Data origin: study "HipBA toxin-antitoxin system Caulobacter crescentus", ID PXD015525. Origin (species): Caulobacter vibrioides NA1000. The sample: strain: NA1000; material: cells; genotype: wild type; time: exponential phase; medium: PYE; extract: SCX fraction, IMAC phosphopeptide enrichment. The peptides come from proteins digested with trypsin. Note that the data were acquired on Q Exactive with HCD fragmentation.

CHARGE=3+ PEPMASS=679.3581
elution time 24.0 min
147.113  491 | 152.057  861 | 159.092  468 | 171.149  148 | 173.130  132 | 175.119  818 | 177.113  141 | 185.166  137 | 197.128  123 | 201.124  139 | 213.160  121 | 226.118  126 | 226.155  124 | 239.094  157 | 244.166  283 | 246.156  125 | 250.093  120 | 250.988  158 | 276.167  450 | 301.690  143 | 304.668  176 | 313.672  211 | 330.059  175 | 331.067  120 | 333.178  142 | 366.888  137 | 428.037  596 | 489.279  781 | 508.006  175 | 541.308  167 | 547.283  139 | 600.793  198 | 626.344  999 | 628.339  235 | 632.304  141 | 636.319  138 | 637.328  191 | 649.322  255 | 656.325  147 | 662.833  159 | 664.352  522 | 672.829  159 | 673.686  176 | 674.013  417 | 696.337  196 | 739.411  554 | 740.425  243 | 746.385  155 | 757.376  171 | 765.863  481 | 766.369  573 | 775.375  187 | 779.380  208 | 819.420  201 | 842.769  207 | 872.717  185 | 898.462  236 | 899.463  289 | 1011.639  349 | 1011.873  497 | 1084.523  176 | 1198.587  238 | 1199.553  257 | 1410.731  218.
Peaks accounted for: {"imm(W)": 159.092, "a2": 171.149, "y1": 175.119, "y2": 246.156, "y6-H2O++": 304.668, "y6++": 313.672, "y5": 489.279, "b5": 541.308, "y6": 626.344, "b11++": 649.322, "parent-NH3+++": 673.686, "y7": 739.411, "b8": 898.462, "b9": 1084.523, "b10": 1198.587, "b12": 1410.731}
Matches:
- VVREGWNGWNVLHTAAAR - 99%
PTMs: none | Elemental formula: C91H138N30O24 | Calculated monoisotopic mass: 2035.0500 Da | Error: +1.2 ppm | Matched intensity: 33% | Bond coverage: 9 of 17 | Source protein: NADH-quinone oxidoreductase (nuoG, A0A0H3C8S6) | Residues: 470-487 | Observed mass: 2035.052 Da | Stretches of unproven order: V1-G5, W6-G8, T14-A16